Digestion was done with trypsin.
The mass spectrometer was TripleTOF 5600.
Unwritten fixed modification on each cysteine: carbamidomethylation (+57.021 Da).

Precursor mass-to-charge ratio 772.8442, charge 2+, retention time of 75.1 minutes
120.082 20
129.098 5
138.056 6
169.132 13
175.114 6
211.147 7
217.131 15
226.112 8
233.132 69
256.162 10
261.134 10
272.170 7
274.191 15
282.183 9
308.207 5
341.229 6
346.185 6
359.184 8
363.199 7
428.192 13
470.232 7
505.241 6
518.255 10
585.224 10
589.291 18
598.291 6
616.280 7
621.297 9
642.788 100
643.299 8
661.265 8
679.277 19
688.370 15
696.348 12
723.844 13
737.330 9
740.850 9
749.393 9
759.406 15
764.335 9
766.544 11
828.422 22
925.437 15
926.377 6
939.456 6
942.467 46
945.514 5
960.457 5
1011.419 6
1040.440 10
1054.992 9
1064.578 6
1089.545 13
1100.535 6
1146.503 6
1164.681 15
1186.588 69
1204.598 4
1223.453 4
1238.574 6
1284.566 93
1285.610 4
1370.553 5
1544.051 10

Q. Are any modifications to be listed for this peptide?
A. Yes. Present: oxidation on M1 and phosphorylation on S6.

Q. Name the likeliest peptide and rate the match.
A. M[Oxidation]IPFNS[Phospho]AVADEVR 99%

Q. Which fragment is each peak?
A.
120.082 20 immonium F
129.098 5 ?
138.056 6 ?
169.132 13 ?
175.114 6 ?
211.147 7 ?
217.131 15 ?
226.112 8 ?
233.132 69 a2+
256.162 10 ?
261.134 10 ?
272.170 7 ?
274.191 15 y2+
282.183 9 ?
308.207 5 ?
341.229 6 ?
346.185 6 ?
359.184 8 ?
363.199 7 ?
428.192 13 ?
470.232 7 ?
505.241 6 b4+
518.255 10 y4+
585.224 10 ?
589.291 18 y5+
598.291 6 ?
616.280 7 ?
621.297 9 ?
642.788 100 y11++
643.299 8 ?
661.265 8 ?
679.277 19 ?
688.370 15 y6+
696.348 12 ?
723.844 13 parent-H3PO4++
737.330 9 ?
740.850 9 parent-CH4SO++
749.393 9 ?
759.406 15 y7+
764.335 9 parent-NH3++
766.544 11 ?
828.422 22 y8-H3PO4+
925.437 15 ?
926.377 6 ?
939.456 6 ?
942.467 46 y9-H3PO4+
945.514 5 ?
960.457 5 ?
1011.419 6 ?
1040.440 10 y9+
1054.992 9 ?
1064.578 6 ?
1089.545 13 y10-H3PO4+
1100.535 6 ?
1146.503 6 ?
1164.681 15 ?
1186.588 69 y11-H3PO4+
1204.598 4 ?
1223.453 4 ?
1238.574 6 ?
1284.566 93 y11+
1285.610 4 ?
1370.553 5 b12+
1544.051 10 ?

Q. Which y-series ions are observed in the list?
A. y2, y4, y5, y6, y7, y9 and y11.

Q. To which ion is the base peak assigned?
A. m/z 642.788 is assigned as y11++, that is, the last 11 residues (PFNSAVADEVR), charge 2+.